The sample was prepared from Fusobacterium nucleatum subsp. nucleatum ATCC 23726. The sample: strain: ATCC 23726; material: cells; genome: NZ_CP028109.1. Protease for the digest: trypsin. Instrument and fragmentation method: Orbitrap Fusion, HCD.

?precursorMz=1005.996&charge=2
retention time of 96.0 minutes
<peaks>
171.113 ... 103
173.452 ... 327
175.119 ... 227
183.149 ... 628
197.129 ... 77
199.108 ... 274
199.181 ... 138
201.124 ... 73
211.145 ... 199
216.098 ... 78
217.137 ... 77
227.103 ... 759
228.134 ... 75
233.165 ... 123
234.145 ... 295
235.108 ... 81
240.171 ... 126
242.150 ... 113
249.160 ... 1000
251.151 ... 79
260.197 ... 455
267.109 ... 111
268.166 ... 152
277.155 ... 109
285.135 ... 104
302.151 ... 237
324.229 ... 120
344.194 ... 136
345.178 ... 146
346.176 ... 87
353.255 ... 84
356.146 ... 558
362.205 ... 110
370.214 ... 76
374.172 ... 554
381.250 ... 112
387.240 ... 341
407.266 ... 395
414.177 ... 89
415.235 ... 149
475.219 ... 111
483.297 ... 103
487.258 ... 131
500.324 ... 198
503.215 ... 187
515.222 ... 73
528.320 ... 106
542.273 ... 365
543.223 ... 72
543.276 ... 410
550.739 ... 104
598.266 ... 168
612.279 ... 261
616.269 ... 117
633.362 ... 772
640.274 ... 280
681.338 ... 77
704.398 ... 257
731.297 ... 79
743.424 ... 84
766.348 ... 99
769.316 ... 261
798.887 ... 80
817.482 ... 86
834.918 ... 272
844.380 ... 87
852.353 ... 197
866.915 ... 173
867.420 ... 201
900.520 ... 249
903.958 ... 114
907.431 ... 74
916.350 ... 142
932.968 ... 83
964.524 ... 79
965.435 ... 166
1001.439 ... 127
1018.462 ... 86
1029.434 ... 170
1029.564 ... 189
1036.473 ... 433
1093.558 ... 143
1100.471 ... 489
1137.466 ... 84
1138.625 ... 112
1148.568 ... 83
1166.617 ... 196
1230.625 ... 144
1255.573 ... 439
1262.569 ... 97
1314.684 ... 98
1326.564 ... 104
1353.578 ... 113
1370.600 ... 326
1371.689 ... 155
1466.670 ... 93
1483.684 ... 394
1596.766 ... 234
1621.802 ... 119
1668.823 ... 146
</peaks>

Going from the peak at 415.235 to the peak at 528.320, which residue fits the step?
The gap equals 113.085 and corresponds to leucine or isoleucine (L/I), which has a residue mass of 113.084.

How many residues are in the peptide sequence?
Number of residues: 18.

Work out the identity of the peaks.
- 234.145: y2
- 362.205: y3
- 1255.573: y11
- 1370.600: y12
- 1483.684: y13
- 1596.766: y14
- 798.887: y14^2+
- 903.958: y16^2+
- 302.151: b3
- 415.235: b4
- 528.320: b5
- 1371.689: b13
- 344.194: y3-H2O
- 345.178: y3-NH3
- 1353.578: y12-NH3
- 1466.670: y13-NH3
- 387.240: a4
- 500.324: a5

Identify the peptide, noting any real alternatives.
FGPILLDGTREGDMFQSK (0.90)
Probable second peptide in the scan: YIPEEFHEM(+15.99)LAPEFLK, 2+, precursor 1004.99. Ions: y2 260.197, b2 277.155, y3 407.266, y5 633.362, y6 704.398, y7 817.482, y8 964.524, y9 1093.558, y10 1230.625